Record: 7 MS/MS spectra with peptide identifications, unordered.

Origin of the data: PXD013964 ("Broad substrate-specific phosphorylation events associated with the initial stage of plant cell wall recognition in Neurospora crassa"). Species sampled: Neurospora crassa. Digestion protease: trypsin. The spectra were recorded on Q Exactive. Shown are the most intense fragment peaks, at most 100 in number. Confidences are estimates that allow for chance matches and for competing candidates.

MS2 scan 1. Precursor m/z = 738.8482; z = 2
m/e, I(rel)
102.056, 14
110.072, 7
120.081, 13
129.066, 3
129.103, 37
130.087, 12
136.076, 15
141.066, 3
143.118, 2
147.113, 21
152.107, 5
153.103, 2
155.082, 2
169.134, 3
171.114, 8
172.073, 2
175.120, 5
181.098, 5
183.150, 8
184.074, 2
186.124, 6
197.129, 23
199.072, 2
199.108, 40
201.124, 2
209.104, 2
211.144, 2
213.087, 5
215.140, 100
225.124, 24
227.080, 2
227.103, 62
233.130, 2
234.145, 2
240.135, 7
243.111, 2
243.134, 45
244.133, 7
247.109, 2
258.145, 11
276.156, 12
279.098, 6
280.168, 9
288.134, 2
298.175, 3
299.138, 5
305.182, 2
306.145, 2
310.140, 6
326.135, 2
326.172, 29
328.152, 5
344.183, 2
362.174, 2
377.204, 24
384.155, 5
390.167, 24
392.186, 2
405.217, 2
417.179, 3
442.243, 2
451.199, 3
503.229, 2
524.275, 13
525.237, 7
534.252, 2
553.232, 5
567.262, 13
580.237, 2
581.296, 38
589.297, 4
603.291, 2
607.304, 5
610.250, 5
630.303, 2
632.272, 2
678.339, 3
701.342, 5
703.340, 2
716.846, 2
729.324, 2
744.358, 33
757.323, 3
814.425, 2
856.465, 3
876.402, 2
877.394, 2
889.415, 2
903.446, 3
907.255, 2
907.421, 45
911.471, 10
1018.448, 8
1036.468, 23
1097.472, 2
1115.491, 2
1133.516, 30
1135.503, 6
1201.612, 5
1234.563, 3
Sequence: ELTPEYYGFTEK (confidence 99%)
Fragment ions: y1 147.113; y2 276.156; y3 377.204; y4 524.275; y5 581.296; y6 744.358; y7 907.421; y8 1036.468; y9 1133.516; y9^2+ 567.262; y10 1234.563; b2 243.134; b3 344.183; y1-H2O 129.103; y1-NH3 130.087; y2-H2O 258.145; y7-H2O 889.415; y8-H2O 1018.448; b2-H2O 225.124; b3-H2O 326.172; a1 102.056; a2 215.140; internal-TP-CO 171.114; internal-TP-H2O 181.098; internal-TP 199.108; internal-PE 227.103; internal-GFT-H2O 288.134; internal-GFT 306.145; internal-TPE-H2O 310.140; internal-TPE 328.152; internal-YYG 384.155; internal-PEY 390.167; internal-PEYY 553.232; internal-PEYYG 610.250; internal-PEYYGF 757.323; imm F 120.081; imm Y 136.076

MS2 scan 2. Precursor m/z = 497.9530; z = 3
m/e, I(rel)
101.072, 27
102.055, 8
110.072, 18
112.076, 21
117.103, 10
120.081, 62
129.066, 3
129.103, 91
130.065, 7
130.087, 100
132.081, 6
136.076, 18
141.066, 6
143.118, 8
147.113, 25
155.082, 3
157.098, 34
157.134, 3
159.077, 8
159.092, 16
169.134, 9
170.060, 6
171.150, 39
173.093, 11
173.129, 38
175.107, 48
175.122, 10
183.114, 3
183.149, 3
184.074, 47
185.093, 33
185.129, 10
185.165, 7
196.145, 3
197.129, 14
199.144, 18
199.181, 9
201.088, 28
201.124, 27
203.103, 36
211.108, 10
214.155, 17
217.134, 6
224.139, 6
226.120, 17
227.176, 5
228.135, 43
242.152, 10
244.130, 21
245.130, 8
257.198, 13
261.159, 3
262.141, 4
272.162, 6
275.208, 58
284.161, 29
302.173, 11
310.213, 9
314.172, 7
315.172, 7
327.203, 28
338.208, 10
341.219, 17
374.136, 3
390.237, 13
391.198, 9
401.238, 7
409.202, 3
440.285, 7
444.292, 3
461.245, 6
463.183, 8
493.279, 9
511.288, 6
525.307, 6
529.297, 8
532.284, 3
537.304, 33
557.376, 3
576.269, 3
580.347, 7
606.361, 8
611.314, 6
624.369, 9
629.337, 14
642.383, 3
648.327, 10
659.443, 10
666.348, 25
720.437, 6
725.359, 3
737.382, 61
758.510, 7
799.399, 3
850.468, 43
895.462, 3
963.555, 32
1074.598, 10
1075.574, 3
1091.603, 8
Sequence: TTVVQLLAEFDKK (confidence 99%)
Fragment ions: y1 147.113; y2 275.208; y3 390.237; y4 537.304; y5 666.348; y6 737.382; y7 850.468; y8 963.555; y9 1091.603; b2 203.103; b3 302.173; b4 401.238; b5 529.297; b6 642.383; y1-H2O 129.103; y1-NH3 130.087; y2-H2O 257.198; y5-H2O 648.327; y9-NH3 1074.598; b2-H2O 185.093; b3-H2O 284.161; b5-H2O 511.288; b6-H2O 624.369; a2 175.107; internal-LA-CO 157.134; internal-VV-CO 171.150; internal-AE-CO 173.093; internal-TV-CO 173.129; internal-TV-H2O 183.114; internal-LA 185.129; internal-VV 199.144; internal-LL-CO 199.181; internal-AE 201.088; internal-TV 201.124; internal-QL-CO 214.155; internal-LL 227.176; internal-VQ 228.135; internal-QL 242.152; internal-DK 244.130; internal-LAE 314.172; internal-VVQ 327.203; internal-VQL 341.219; internal-FDK 391.198; internal-VVQL 440.285; internal-AEFD 463.183; imm Q 101.072; imm E 102.055; imm F 120.081

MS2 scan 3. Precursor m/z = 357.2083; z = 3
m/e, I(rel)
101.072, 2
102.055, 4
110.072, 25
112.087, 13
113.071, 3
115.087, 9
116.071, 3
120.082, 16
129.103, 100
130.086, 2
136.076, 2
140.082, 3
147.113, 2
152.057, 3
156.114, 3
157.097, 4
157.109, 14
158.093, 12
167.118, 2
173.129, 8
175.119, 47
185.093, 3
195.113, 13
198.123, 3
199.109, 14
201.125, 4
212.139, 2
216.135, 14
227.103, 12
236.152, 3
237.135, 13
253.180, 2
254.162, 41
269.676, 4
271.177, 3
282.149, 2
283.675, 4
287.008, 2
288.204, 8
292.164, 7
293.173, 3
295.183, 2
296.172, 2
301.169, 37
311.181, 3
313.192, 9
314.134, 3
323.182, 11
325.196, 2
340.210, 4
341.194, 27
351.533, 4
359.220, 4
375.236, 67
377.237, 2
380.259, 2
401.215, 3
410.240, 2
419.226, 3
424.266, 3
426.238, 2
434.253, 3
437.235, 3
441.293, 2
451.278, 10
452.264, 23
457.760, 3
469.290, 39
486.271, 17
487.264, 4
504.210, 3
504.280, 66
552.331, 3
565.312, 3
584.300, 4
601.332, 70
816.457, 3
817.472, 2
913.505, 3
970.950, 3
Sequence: RPSKPESLR (confidence 99%)
Fragment ions: y1 175.119; y2 288.204; y3 375.236; y4 504.280; y5 601.332; y5^2+ 301.169; y7 816.457; y8 913.505; b2 254.162; b3 341.194; b4 469.290; b5^2+ 283.675; y1-H2O 157.109; y1-NH3 158.093; y2-NH3 271.177; y4-H2O 486.271; y5-NH3 584.300; y5-H2O^2+ 292.164; b2-H2O 236.152; b2-NH3 237.135; b3-H2O 323.182; b4-H2O 451.278; b4-NH3 452.264; a4 441.293; prec-NH3^3+ 351.533; internal-PS-CO 157.097; internal-SL-CO 173.129; internal-PS 185.093; internal-SK-H2O 198.123; internal-PE-CO 199.109; internal-SL 201.125; internal-SK 216.135; internal-PE 227.103; internal-PES 314.134; internal-PSKP 410.240; imm E 102.055; imm R-NH3 112.087

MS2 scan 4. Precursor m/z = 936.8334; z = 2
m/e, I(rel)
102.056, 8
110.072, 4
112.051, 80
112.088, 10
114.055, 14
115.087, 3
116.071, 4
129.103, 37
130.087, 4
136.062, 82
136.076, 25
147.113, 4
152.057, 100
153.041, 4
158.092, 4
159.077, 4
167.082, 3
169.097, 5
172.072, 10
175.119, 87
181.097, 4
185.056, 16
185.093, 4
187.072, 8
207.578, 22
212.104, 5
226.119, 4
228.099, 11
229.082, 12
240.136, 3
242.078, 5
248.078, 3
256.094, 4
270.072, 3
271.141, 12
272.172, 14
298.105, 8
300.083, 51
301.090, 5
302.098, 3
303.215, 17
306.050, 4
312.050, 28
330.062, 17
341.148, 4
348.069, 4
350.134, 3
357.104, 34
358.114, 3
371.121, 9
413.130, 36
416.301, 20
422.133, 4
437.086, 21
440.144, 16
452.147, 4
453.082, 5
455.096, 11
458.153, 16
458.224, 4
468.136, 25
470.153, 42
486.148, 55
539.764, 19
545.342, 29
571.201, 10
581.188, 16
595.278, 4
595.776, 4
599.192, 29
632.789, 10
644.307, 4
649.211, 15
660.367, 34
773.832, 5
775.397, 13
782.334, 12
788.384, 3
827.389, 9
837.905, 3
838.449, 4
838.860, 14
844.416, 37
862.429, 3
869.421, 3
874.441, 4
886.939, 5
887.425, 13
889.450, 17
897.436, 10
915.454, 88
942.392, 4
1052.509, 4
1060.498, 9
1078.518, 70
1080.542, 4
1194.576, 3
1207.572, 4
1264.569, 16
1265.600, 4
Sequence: [+42.0106]-ADS[+79.9663]DGEYAS[+79.9663]DDELKR (confidence 99%)
Fragment ions: y1 175.119; y2 303.215; y3 416.301; y4 545.342; y5 660.367; y6 775.397; y7 942.392; b1 114.055; b2 229.082; y1-NH3 158.092; y7-H3PO4 844.416; y8-H3PO4 915.454; y9-H3PO4 1078.518; y9-H3PO4^2+ 539.764; y11-H3PO4^2+ 632.789; b3-H3PO4 298.105; b4-H3PO4 413.130; b5-H3PO4 470.153; b6-H3PO4 599.192; internal-DGE 302.098; internal-GEY 350.134; imm E 102.056; imm R-NH3 112.088; imm Y 136.076

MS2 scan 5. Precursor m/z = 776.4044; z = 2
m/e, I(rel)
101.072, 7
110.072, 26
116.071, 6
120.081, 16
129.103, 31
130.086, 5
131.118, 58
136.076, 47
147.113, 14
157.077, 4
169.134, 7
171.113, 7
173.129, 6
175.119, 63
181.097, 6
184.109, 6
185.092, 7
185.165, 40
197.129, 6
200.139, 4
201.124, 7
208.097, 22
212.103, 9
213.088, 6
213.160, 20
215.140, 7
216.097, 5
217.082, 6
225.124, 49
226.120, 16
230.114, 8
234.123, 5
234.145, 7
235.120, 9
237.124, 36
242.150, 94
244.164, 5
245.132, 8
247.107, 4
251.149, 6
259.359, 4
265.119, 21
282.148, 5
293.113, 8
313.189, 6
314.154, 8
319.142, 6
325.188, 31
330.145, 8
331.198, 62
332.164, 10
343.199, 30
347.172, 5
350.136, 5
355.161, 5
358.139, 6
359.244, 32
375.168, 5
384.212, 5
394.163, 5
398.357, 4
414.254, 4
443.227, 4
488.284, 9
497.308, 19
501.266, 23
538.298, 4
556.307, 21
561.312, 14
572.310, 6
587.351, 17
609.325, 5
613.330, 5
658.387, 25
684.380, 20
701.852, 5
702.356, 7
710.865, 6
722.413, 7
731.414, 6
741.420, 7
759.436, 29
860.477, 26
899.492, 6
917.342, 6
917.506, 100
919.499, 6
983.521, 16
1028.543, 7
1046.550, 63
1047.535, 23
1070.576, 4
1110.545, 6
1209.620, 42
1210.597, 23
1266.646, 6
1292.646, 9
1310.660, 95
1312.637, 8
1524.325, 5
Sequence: IQTYEGTTAVEALR (confidence 99%)
Fragment ions: y1 175.119; y3 359.244; y4 488.284; y5 587.351; y6 658.387; y7 759.436; y8 860.477; y9 917.506; y10 1046.550; y11 1209.620; y12 1310.660; b2 242.150; b3 343.199; y7-H2O 741.420; y9-H2O 899.492; y10-H2O 1028.543; y12-H2O 1292.646; b2-NH3 225.124; b3-H2O 325.188; internal-AV 171.113; internal-QT-H2O 212.103; internal-QT 230.114; internal-TY-CO 237.124; internal-TY-H2O 247.107; internal-TY 265.119; internal-YE 293.113; internal-YEG 350.136; internal-TYE 394.163; imm Q 101.072; imm Y 136.076

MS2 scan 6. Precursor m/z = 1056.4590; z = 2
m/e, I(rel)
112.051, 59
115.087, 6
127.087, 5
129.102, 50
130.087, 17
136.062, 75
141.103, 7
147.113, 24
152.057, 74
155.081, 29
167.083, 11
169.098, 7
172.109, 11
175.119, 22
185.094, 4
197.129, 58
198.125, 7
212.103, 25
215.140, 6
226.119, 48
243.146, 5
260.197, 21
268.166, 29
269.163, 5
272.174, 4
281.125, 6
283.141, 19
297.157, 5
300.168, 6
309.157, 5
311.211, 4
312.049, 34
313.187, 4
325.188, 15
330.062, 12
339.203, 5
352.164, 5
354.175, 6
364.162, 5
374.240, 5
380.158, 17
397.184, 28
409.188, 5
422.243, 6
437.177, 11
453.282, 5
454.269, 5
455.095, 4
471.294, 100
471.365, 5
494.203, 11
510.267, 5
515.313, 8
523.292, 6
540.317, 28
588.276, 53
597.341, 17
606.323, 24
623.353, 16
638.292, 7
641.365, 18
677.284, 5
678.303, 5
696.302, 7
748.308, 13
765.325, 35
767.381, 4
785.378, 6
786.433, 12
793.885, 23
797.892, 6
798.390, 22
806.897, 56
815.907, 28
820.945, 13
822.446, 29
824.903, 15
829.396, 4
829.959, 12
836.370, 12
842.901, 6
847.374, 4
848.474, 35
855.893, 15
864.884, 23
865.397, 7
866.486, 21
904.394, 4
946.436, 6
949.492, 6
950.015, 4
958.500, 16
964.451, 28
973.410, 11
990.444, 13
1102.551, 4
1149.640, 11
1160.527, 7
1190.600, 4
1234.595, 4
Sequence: LTAPGAGNGGGGAS[+79.9663]PGATS[+79.9663]PNLK (confidence 90%)
Fragment ions: y1 147.113; y2 260.197; y3 374.240; y4 471.294; y5 638.292; y9 964.451; b2 215.140; y1-H2O 129.102; y1-NH3 130.087; y4-H2O 453.282; y4-NH3 454.269; y5-H3PO4 540.317; y6-H3PO4 641.365; y9-H2O 946.436; y20-H3PO4^2+ 864.884; b2-H2O 197.129; b3-H2O 268.166; b5-H2O 422.243; internal-APG 226.119; internal-PGAG 283.141; internal-APGA 297.157; internal-PNL 325.188; internal-PGAGN 397.184

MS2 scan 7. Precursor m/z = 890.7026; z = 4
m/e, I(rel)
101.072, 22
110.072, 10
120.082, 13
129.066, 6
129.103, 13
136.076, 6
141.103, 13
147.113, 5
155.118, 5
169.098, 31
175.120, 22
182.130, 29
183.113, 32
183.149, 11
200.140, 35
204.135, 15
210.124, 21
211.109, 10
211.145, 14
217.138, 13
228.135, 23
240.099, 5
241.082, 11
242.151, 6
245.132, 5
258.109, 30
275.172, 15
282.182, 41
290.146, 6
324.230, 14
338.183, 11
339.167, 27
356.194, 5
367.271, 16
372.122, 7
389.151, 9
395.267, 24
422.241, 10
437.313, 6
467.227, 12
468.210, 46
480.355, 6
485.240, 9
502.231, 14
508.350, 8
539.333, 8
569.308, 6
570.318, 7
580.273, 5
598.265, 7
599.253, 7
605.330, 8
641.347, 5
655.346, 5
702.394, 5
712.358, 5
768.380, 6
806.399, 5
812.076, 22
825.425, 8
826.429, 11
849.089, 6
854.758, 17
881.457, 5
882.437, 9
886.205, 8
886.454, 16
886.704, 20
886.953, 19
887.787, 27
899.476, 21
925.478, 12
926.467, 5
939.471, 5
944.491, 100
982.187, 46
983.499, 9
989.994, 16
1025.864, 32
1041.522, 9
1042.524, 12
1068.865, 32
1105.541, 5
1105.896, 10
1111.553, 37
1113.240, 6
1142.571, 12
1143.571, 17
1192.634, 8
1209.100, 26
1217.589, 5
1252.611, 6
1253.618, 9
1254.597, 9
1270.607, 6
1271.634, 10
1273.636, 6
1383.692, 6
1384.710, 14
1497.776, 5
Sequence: QVQEMLGLVQPAMRPGMPMQQPGRPFPAGPASR (confidence 90%)
Fragment ions: y1 175.120; y7 655.346; y12^2+ 605.330; y19^2+ 989.994; y20^3+ 712.358; y23^2+ 1217.589; y23^3+ 812.076; y24^3+ 854.758; y26^3+ 925.478; y27^3+ 944.491; y28^3+ 982.187; y29^3+ 1025.864; y30^3+ 1068.865; y31^3+ 1111.553; b2 228.135; b3 356.194; b4 485.240; b8 899.476; b24^3+ 887.787; y12-NH3 1192.634; y23-NH3^2+ 1209.100; b2-H2O 210.124; b2-NH3 211.109; b3-H2O 338.183; b3-NH3 339.167; b4-H2O 467.227; b4-NH3 468.210; b5-H2O 598.265; b5-NH3 599.253; b7-H2O 768.380; b8-H2O 881.457; b8-NH3 882.437; a1 101.072; a2 200.140; prec-H2O^4+ 886.205; prec-NH3^4+ 886.454; internal-AG 129.066; internal-PA-CO 141.103; internal-PA 169.098; internal-ML-CO 217.138; internal-QE-H2O 240.099; internal-ML 245.132; internal-QE 258.109; internal-QEM 389.151; internal-QEML 502.231; imm F 120.082; prec-NH3^4+ M+1 886.704; prec-NH3^4+ M+2 886.953